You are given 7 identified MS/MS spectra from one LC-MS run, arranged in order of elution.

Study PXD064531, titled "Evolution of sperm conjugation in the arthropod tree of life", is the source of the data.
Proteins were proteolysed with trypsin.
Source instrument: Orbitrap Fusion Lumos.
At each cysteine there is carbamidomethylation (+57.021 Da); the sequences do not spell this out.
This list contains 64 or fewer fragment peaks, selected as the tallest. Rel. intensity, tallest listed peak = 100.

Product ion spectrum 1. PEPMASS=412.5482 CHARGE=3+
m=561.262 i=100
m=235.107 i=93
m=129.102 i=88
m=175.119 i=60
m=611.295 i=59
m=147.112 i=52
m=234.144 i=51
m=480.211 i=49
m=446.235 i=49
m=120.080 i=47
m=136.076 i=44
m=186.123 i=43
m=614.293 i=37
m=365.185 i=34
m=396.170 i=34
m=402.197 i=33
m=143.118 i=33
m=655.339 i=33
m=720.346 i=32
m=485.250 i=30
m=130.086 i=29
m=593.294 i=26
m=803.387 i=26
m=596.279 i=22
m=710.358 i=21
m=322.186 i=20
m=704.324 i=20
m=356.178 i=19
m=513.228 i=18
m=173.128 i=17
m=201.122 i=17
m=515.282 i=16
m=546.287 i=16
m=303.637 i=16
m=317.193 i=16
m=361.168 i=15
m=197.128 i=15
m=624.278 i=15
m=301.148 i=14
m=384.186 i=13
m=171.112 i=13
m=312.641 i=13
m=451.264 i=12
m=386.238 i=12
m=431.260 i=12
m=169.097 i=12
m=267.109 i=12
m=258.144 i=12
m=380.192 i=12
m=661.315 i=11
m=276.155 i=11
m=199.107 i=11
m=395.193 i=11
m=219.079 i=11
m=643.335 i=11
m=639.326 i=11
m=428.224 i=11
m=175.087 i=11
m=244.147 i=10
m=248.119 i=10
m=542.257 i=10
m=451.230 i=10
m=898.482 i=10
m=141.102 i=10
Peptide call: TGKDIQIDMSK
Confidence: very strong, 99%
Fragment annotation:
y_1-H2O: 129.102
y_1-NH3: 130.086
y_1: 147.112
y_2: 234.144
b_5++: 258.144
int. GKD: 301.148
y_3: 365.185
b_4-H2O: 384.186
b_4: 402.197
y_4: 480.211
b_5: 515.282
y_5: 593.294
b_6: 643.335
y_6-NH3: 704.324

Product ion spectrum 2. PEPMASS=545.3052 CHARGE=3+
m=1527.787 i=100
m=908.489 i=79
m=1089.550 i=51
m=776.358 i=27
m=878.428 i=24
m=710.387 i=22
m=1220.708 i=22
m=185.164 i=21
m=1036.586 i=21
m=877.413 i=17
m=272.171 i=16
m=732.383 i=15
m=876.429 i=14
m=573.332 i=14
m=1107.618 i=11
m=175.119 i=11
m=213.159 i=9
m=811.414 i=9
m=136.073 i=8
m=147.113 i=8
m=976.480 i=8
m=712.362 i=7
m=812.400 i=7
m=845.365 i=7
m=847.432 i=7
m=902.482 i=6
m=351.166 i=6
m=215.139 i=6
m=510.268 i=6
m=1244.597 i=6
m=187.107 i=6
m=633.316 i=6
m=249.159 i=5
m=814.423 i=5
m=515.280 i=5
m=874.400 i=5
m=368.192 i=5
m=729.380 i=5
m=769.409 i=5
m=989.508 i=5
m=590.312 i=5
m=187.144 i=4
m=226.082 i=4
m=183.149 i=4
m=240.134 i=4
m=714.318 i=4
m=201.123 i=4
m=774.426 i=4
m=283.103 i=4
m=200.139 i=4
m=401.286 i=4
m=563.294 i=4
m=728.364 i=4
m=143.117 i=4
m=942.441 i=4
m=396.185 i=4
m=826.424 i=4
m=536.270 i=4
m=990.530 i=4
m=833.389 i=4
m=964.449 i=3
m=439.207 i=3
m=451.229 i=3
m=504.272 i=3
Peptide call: ENGLLAKPTHGDIIR
Confidence: very strong, 99%
Fragment annotation:
y_1: 175.119
b_2-H2O: 226.082
b_3-H2O: 283.103
b_4-H2O: 396.185
y_3: 401.286
y_5: 573.332
y_6: 710.387
y_8: 908.489
y_9: 1036.586
y_10: 1107.618
y_11: 1220.708

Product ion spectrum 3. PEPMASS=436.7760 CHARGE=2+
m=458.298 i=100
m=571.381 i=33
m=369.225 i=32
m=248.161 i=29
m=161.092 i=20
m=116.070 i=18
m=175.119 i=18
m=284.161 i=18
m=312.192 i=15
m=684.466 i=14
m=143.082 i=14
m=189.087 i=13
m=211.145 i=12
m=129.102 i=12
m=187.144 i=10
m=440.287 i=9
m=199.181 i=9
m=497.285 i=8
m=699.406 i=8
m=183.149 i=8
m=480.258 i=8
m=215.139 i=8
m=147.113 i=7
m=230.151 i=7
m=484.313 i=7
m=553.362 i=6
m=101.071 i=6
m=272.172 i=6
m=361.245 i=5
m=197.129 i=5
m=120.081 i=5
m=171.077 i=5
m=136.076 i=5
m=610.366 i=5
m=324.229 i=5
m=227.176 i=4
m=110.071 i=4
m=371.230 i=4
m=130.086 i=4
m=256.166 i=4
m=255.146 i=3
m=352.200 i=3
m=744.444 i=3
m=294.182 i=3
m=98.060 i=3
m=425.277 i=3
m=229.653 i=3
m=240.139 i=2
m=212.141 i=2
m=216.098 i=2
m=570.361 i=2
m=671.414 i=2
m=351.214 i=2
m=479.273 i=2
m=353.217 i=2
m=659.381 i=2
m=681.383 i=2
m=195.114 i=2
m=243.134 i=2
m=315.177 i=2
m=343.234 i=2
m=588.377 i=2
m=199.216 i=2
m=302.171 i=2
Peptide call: STIIPLTK
Confidence: very strong, 99%
Fragment annotation:
y_1-H2O: 129.102
y_1-NH3: 130.086
y_1: 147.113
a_2: 161.092
b_2-H2O: 171.077
int. IP-CO: 183.149
int. TI-CO: 187.144
b_2: 189.087
int. TI-H2O: 197.129
int. II-CO: 199.181
int. IP: 211.145
int. TI: 215.139
int. II: 227.176
y_4++: 229.653
y_2-H2O: 230.151
y_2: 248.161
b_3-H2O: 284.161
int. PLT-H2O: 294.182
b_3: 302.171
int. PLT: 312.192
int. IIP: 324.229
y_3-H2O: 343.234
y_3: 361.245
int. TIIP: 425.277
y_4-H2O: 440.287
y_4: 458.298
y_5: 571.381
y_6: 684.466
Likely co-fragmented peptide: KLEISQLQPPR (3+, m/z 436.93): y_1 175.119, y_2 272.172, y_3 369.225, b_3 371.230, b_4 484.313, y_4 497.285, y_5 610.366, b_6 699.406

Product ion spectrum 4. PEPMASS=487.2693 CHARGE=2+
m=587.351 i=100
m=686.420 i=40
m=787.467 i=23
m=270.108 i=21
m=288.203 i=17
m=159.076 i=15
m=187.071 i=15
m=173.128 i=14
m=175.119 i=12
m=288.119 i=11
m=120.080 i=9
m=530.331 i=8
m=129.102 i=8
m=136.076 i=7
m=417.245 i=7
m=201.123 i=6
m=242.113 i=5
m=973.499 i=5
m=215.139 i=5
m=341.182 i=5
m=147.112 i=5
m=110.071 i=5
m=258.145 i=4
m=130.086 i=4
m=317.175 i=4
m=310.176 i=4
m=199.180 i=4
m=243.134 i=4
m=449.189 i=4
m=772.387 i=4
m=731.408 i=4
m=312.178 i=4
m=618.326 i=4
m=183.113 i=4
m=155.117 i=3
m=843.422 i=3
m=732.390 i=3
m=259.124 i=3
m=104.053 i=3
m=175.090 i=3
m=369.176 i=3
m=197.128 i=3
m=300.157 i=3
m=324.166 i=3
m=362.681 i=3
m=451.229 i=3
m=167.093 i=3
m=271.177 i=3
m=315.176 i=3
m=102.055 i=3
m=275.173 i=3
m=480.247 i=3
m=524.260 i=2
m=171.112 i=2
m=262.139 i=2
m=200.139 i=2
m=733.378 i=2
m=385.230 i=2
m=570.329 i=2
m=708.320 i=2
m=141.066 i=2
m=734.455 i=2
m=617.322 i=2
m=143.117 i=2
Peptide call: DATVGIEIR
Confidence: very strong, 99%
Fragment annotation:
immonium E: 102.055
int. GI-CO: 143.117
a_2: 159.076
int. GI: 171.112
int. TV-CO: 173.128
y_1: 175.119
int. TV-H2O: 183.113
b_2: 187.071
int. TV: 201.123
int. IE-CO: 215.139
int. IE: 243.134
int. TVG: 258.145
b_3-H2O: 270.108
y_2-NH3: 271.177
b_3: 288.119
y_2: 288.203
int. GIE: 300.157
b_4-H2O: 369.176
y_7-H2O++: 385.230
y_3: 417.245
y_4: 530.331
y_5-NH3: 570.329
y_5: 587.351
y_6: 686.420
y_7: 787.467

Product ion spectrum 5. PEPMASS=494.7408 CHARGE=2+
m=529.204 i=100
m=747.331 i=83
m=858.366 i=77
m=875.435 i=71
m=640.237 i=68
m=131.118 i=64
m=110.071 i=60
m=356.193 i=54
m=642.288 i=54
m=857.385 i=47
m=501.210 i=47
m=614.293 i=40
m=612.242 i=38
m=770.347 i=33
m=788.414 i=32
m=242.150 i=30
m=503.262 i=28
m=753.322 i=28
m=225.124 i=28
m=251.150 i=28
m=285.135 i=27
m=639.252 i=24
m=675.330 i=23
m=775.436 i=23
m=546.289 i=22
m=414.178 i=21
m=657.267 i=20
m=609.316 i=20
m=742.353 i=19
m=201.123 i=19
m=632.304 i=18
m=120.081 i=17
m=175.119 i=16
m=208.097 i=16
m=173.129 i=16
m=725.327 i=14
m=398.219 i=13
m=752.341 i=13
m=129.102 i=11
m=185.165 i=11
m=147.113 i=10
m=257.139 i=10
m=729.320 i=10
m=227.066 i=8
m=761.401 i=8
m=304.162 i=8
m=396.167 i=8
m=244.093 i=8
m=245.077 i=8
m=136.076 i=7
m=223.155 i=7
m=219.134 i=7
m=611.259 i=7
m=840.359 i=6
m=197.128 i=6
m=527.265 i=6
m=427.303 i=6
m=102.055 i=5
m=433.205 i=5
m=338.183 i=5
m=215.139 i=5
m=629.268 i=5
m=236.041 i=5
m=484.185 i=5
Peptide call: LQDEFHLS
Confidence: very strong, 99%
Fragment annotation:
immonium E: 102.055
immonium H: 110.071
immonium F: 120.081
y_2-H2O: 201.123
y_2: 219.134
b_2-NH3: 225.124
b_2: 242.150
y_3-H2O: 338.183
y_3: 356.193
int. EFH-H2O: 396.167
int. FHL: 398.219
int. EFH: 414.178
y_4: 503.262
int. EFHL: 527.265
int. DEFH: 529.204
y_5-H2O: 614.293
y_5: 632.304
y_6-H2O: 729.320
a_6: 742.353
y_6: 747.331
b_6-H2O: 752.341
b_6-NH3: 753.322
b_6: 770.347
y_7-H2O: 857.385
y_7-NH3: 858.366

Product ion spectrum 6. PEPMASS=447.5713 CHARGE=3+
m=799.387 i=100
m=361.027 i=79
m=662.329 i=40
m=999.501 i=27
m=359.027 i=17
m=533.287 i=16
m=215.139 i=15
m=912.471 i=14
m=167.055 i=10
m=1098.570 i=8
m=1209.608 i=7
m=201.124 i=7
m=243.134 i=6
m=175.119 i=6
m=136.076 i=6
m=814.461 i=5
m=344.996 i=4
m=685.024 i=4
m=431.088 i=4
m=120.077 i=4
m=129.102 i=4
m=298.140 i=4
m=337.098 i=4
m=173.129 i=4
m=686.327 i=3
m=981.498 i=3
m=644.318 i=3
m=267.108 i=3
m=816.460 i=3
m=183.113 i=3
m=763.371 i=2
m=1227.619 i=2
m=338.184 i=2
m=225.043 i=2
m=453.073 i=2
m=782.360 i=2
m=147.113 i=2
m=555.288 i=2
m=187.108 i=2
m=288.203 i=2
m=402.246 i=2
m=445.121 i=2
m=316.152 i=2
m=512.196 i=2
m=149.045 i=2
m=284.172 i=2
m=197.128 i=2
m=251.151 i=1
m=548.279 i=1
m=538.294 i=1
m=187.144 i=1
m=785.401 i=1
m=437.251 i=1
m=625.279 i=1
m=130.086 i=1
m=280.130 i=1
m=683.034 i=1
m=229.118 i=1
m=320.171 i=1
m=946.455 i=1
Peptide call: LEVSIHEMNIR
Confidence: very strong, 99%
Fragment annotation:
int. SI-CO: 173.129
y_1: 175.119
int. SI-H2O: 183.113
int. VS: 187.108
int. SI: 201.124
a_2: 215.139
int. EV: 229.118
b_2: 243.134
int. IH: 251.151
int. HE: 267.108
y_2: 288.203
int. EVS-H2O: 298.140
int. EVS: 316.152
int. SIH-H2O: 320.171
int. SIH: 338.184
y_3: 402.246
int. VSIH: 437.251
int. HEMN: 512.196
y_4: 533.287
y_5-H2O: 644.318
y_5: 662.329
y_6-NH3: 782.360
y_6: 799.387
y_7: 912.471
y_8-H2O: 981.498
y_8: 999.501
y_9: 1098.570
y_10-H2O: 1209.608
y_10: 1227.619

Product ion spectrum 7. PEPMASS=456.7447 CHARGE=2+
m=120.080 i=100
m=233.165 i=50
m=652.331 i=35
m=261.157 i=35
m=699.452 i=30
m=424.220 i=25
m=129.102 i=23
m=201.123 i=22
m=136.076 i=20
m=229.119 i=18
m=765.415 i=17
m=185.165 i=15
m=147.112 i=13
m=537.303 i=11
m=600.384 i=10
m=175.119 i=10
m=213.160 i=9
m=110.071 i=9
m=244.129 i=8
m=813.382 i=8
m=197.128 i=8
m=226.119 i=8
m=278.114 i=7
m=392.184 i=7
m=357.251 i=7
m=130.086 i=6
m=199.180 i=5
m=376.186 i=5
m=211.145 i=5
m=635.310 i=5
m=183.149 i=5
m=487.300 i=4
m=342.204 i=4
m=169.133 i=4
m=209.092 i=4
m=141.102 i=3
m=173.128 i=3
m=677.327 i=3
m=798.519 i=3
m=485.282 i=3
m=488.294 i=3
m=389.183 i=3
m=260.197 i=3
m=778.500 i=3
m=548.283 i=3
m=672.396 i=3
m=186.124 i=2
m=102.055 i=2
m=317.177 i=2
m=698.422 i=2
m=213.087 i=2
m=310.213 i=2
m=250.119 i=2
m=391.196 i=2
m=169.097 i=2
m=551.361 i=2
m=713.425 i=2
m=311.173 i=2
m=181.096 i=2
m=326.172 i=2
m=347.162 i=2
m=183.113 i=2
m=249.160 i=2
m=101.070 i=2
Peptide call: FLDIYNK
Confidence: very strong, 99%
Fragment annotation:
immonium F: 120.080
y_1-H2O: 129.102
y_1-NH3: 130.086
immonium Y: 136.076
y_1: 147.112
int. LD-CO: 201.123
int. LD: 229.119
a_2: 233.165
y_2-NH3: 244.129
int. YN-CO: 250.119
b_2: 261.157
int. YN: 278.114
int. LDI: 342.204
b_3: 376.186
int. IYN: 391.196
int. DIY: 392.184
y_3: 424.220
y_4: 537.303
y_5-NH3: 635.310
b_5: 652.331
y_6: 765.415